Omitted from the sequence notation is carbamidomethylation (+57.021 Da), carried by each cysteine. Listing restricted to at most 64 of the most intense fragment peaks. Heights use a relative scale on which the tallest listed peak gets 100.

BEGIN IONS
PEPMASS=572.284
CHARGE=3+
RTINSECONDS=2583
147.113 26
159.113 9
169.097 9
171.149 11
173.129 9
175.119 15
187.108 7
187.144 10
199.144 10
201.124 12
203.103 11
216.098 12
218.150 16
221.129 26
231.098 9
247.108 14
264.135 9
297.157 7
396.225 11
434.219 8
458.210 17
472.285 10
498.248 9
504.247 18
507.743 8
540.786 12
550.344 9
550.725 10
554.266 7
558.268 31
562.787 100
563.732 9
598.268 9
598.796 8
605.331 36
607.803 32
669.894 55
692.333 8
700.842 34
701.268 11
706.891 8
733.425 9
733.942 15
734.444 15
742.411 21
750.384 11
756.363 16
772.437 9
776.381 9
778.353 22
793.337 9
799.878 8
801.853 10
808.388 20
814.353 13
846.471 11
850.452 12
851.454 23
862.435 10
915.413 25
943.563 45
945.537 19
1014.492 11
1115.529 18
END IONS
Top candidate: VSQWVTVHTQDVCR [99%]
Elemental formula: C73H115N23O23S
Monoisotopic mass: 1713.8257 Da
Bond coverage: 10 of 13
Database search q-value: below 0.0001
Order not fixed by the main ion series: T9-D11, V12-C13
Assignments:
y1: 175.12
y3: 434.22
y6: 778.35
y7: 915.41
y7 2+: 458.21
y8 2+: 507.74
y9: 1115.53
y9 2+: 558.27
y10 2+: 607.80
y11 2+: 700.84
y13 2+: 808.39
b2: 187.11
y10-H2O 2+: 598.80
y11-NH3 2+: 692.33
y12-NH3 2+: 756.36
y13-NH3 2+: 799.88
b2-H2O: 169.10
b3-H2O: 297.16
a2: 159.11

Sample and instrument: The sample is from Cricetulus griseus. A non-antibody-producing CHO-K1GS cell line was grown in shake flasks to compare the proteome of exponential and stationary growth phases. Cells were harvested at 96 h (exponential, n = 4 flasks) and at 168 h (stationary, n = 4 flasks) after seeding. Sample conditions: strain: CHO-K1GS (non-antibody producing); material: cell pellet; medium: CD FortiCHO with 4 mM L-glutamine; treatment: cycloheximide before harvest; dose: 100 µg/ml for 5 min; time: 96 h (exponential phase). Protease: trypsin. The mass spectrometer used was Orbitrap Eclipse, with HCD as the fragmentation method.